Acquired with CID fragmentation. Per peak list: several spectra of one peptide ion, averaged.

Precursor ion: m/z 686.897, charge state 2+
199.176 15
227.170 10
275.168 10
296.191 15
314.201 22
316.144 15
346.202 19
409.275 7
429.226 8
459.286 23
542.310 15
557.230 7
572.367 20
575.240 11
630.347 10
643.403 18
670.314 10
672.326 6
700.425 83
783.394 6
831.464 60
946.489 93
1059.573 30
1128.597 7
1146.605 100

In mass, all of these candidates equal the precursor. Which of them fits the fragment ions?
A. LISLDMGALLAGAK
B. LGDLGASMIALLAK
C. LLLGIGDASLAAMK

Option A. The b and y ion matches total 14 for A, 2 for B and 4 for C.

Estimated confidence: almost certain
Peak assignments: 199.176 a2; 227.170 b2; 275.168 y3; 296.191 b3-H2O; 314.201 b3; 316.144 int. SLD; 346.202 y4; 409.275 b4-H2O; 429.226 int. ISLD; 459.286 y5; 542.310 b5; 572.367 y6; 630.347 y13++; 643.403 y7; 700.425 y8; 783.394 b8-H2O; 831.464 y9; 946.489 y10; 1059.573 y11; 1128.597 y12-H2O; 1146.605 y12